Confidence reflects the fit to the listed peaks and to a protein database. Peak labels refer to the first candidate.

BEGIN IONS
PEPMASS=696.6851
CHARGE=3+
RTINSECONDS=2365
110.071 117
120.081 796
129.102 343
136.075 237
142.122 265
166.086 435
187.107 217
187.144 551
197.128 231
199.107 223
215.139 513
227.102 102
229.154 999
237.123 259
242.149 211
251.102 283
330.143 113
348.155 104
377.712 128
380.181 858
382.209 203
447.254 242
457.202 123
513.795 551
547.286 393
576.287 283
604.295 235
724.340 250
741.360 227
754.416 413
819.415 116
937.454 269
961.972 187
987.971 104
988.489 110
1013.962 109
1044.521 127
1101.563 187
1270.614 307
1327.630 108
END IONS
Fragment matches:
m/z 110.071: imm(H)
m/z 120.081: imm(F)
m/z 166.086: y1+
m/z 187.144: a2+
m/z 197.128: b2-H2O+
m/z 199.107: internal PE-CO
m/z 215.139: b2+
m/z 227.102: internal PE
m/z 237.123: y2+
m/z 382.209: internal PVNA
m/z 547.286: y5+
m/z 724.340: y7-NH3+
m/z 741.360: y7+
m/z 937.454: y18++
m/z 961.972: b19++
m/z 987.971: y19++
m/z 1044.521: b10+
m/z 1270.614: y12+
Proposed sequence: LTSTATKDPEGFVGHPVNAF (confidence 0.90)
Modifications: none | Calculated monoisotopic mass: 2087.0324 Da | Share of listed intensity explained: 46% | Protein: Prolyl 4-hydroxylase subunit alpha-1 (P4HA1, P13674) | Species: Homo sapiens | Precursor neutral mass: 2087.033 Da

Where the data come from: This one is from Homo sapiens. Precursor fragmentation: HCD.